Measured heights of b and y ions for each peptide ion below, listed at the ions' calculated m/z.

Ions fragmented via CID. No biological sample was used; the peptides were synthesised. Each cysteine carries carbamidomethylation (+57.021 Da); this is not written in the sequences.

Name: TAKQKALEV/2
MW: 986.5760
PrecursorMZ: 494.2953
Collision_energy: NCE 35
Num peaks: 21
173.092 11 b2
215.126 3 b4²⁺
247.129 8 y2
279.174 1 b5²⁺
301.187 6 b3
344.205 1 y6²⁺
360.213 6 y3
371.235 6 b7²⁺
408.253 100 y7²⁺
429.246 11 b4
431.250 3 y4
435.756 95 b8²⁺
443.771 18 y8²⁺
557.341 11 b5
559.345 12 y5
628.378 10 b6
687.404 31 y6
741.462 35 b7
815.499 19 y7
870.504 6 b8
886.536 1 y8

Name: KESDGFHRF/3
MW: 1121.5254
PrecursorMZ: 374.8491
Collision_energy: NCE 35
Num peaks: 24
166.086 6 y1
173.092 1 b3²⁺
230.127 20 y3²⁺
230.606 20 b4²⁺
258.145 3 b2
259.116 1 b5²⁺
303.661 6 y4²⁺
322.187 6 y2
332.172 100 y5²⁺
332.650 44 b6²⁺
345.177 3 b3
389.685 2 y6²⁺
401.180 1 b7²⁺
433.201 25 y7²⁺
459.246 29 y3
460.204 32 b4
497.723 44 y8²⁺
517.225 8 b5
606.315 1 y4
663.336 1 y5
664.294 2 b6
778.363 1 y6
801.353 1 b7
865.395 1 y7

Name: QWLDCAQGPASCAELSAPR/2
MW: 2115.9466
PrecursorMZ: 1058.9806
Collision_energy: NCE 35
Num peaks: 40
315.145 1 b2
343.209 9 y3
428.229 3 b3
430.241 18 y4
531.256 1 y10²⁺
543.256 21 b4
543.325 21 y5
579.782 1 y11²⁺
608.293 1 y12²⁺
672.322 11 y13²⁺
672.367 11 y6
703.287 1 b5
707.841 1 y14²⁺
743.405 9 y7
774.324 6 b6
787.856 4 y15²⁺
845.370 3 y16²⁺
902.383 24 b7
903.435 22 y8
959.404 7 b8
990.467 27 y9
994.951 8 y18²⁺
1061.504 1 y10
1127.494 5 b10
1158.557 45 y11
1214.526 3 b11
1215.579 100 y12
1343.637 32 y13
1374.557 3 b12
1414.674 14 y14
1445.594 3 b13
1574.636 21 b14
1574.705 21 y15
1687.720 7 b15
1689.732 10 y16
1774.752 5 b16
1802.816 5 y17
1845.789 9 b17
1942.842 1 b18
1988.895 1 y18

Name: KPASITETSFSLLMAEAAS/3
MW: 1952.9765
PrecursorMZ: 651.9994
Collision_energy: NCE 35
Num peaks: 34
226.155 3 b2
248.124 5 y3
249.158 3 b5²⁺
297.192 5 b3
364.203 6 b7²⁺
377.167 22 y4
384.224 6 b4
414.727 6 b8²⁺
448.204 52 y5
458.243 8 b9²⁺
497.308 17 b5
531.777 27 b10²⁺
575.293 33 b11²⁺
579.244 88 y6
631.835 78 b12²⁺
688.377 67 b13²⁺
692.328 70 y7
727.398 9 b7
753.897 93 b14²⁺
789.416 79 b15²⁺
805.412 27 y8
828.446 9 b8
853.937 100 b16²⁺
889.456 24 b17²⁺
892.444 38 y9
915.478 14 b9
924.974 10 b18²⁺
1039.513 14 y10
1062.547 8 b10
1126.545 3 y11
1149.579 4 b11
1262.663 2 b12
1375.747 1 b13
1506.787 1 b14

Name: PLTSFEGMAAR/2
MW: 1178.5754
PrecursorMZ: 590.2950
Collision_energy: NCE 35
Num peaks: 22
175.119 6 y1
211.144 16 b2
246.156 6 y2
253.131 1 y5²⁺
312.192 14 b3
317.193 7 y3
391.187 2 y7²⁺
399.224 8 b4
448.234 8 y4
485.227 3 y9²⁺
505.255 38 y5
546.292 16 b5
634.298 37 y6
675.335 16 b6
732.356 4 b7
781.366 26 y7
863.397 5 b8
868.398 32 y8
934.434 5 b9
969.446 100 y9
1005.471 12 b10
1082.530 5 y10

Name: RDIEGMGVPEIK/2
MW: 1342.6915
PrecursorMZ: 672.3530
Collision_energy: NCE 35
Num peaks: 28
260.197 23 y2
272.135 3 b2
351.666 1 b6²⁺
385.219 1 b3
387.215 1 y7²⁺
389.239 1 y3
415.726 1 y8²⁺
429.711 1 b8²⁺
478.237 1 b9²⁺
480.247 1 y9²⁺
486.292 55 y4
514.262 10 b4
542.758 1 b10²⁺
571.283 2 b5
585.361 2 y5
594.302 1 y11²⁺
642.382 5 y6
702.324 6 b6
759.345 9 b7
773.423 1 y7
830.444 33 y8
858.414 100 b8
955.467 2 b9
959.487 1 y9
1072.571 3 y10
1084.509 61 b10
1187.598 1 y11
1197.593 18 b11

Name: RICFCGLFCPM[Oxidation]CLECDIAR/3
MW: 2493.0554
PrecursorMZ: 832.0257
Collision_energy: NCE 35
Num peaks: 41
246.156 2 y2
270.192 1 b2
289.149 1 b4²⁺
359.240 4 y3
369.165 1 b5²⁺
382.174 1 y6²⁺
397.675 1 b6²⁺
430.223 1 b3
454.217 4 b7²⁺
474.267 4 y4
518.731 4 y8²⁺
527.752 12 b8²⁺
577.292 4 b4
592.249 2 y9²⁺
607.767 21 b9²⁺
634.298 11 y5
640.775 100 y10²⁺
656.293 3 b10²⁺
720.791 52 y11²⁺
737.322 7 b5
763.340 17 y6
794.325 26 y12²⁺
794.344 26 b6
850.867 1 y13²⁺
876.424 7 y7
907.428 23 b7
930.890 8 b14²⁺
1010.905 4 b15²⁺
1032.927 2 y16²⁺
1036.455 9 y8
1054.496 30 b8
1112.942 2 y17²⁺
1124.961 6 b17²⁺
1183.490 3 y9
1214.527 32 b9
1280.543 30 y10
1311.579 1 b10
1440.574 7 y11
1458.615 1 b11
1587.642 1 y12
1618.646 1 b12

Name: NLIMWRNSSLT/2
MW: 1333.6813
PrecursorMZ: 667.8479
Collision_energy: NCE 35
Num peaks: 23
228.134 13 b2
233.150 9 y2
320.182 4 y3
339.182 1 y6²⁺
341.218 58 b3
407.214 3 y4
432.222 1 y7²⁺
472.259 15 b4
497.742 2 y8²⁺
508.261 5 b8²⁺
521.257 11 y5
551.777 31 b9²⁺
608.319 85 b10²⁺
610.826 4 y10²⁺
677.358 19 y6
814.439 15 b6
863.437 43 y7
928.482 7 b7
994.477 100 y8
1015.514 24 b8
1102.546 36 b9
1107.562 62 y9
1215.630 3 b10

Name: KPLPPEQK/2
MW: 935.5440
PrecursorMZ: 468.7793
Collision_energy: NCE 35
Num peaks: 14
147.113 18 y1
226.155 33 b2
275.171 46 y2
299.663 5 y5²⁺
339.239 21 b3
356.205 6 y6²⁺
404.214 16 y3
404.732 63 y7²⁺
436.292 89 b4
533.345 39 b5
598.320 100 y5
662.387 55 b6
711.404 25 y6
808.456 54 y7

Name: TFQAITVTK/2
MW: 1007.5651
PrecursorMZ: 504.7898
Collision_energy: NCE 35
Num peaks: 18
147.113 2 y1
248.160 4 y2
249.123 28 b2
281.184 1 y5²⁺
347.229 4 y3
377.182 9 b3
380.732 16 y7²⁺
448.219 30 b4
448.277 30 y4
454.266 6 y8²⁺
561.303 23 b5
561.361 23 y5
632.398 36 y6
662.351 3 b6
760.456 100 y7
761.419 38 b7
862.467 24 b8
907.525 1 y8

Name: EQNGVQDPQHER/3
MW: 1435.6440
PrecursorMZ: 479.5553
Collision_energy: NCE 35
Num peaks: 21
175.119 1 y1
221.114 1 y3²⁺
258.108 2 b2
285.143 1 y4²⁺
304.162 1 y2
333.670 19 y5²⁺
372.151 1 b3
391.183 39 y6²⁺
455.212 100 y7²⁺
504.746 29 y8²⁺
528.241 1 b5
533.257 47 y9²⁺
567.252 4 b10²⁺
590.279 82 y10²⁺
631.773 1 b11²⁺
654.308 9 y11²⁺
656.300 1 b6
666.332 1 y5
771.327 1 b7
781.359 1 y6
909.417 1 y7

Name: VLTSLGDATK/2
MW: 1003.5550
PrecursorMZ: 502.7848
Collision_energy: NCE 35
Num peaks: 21
147.113 1 y1
213.160 26 b2
246.127 1 y5²⁺
248.160 1 y2
302.669 1 y6²⁺
314.207 7 b3
319.198 2 y3
346.185 1 y7²⁺
401.239 3 b4
434.225 3 y4
453.251 1 y9²⁺
491.246 1 y5
514.324 12 b5
571.345 1 b6
604.330 8 y6
686.372 1 b7
691.362 16 y7
757.409 1 b8
792.410 100 y8
858.457 2 b9
905.494 3 y9

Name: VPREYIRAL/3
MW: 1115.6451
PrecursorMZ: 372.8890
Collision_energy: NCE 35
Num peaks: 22
132.102 1 y1
177.118 1 b3²⁺
180.124 1 y3²⁺
197.128 1 b2
203.139 1 y2
236.666 1 y4²⁺
241.640 1 b4²⁺
318.197 1 y5²⁺
323.171 1 b5²⁺
353.230 1 b3
359.240 2 y3
379.713 1 b6²⁺
457.764 1 b7²⁺
460.769 4 y7²⁺
472.324 2 y4
482.272 1 b4
493.283 2 b8²⁺
509.296 100 y8²⁺
635.388 1 y5
645.336 1 b5
758.420 1 b6
764.430 1 y6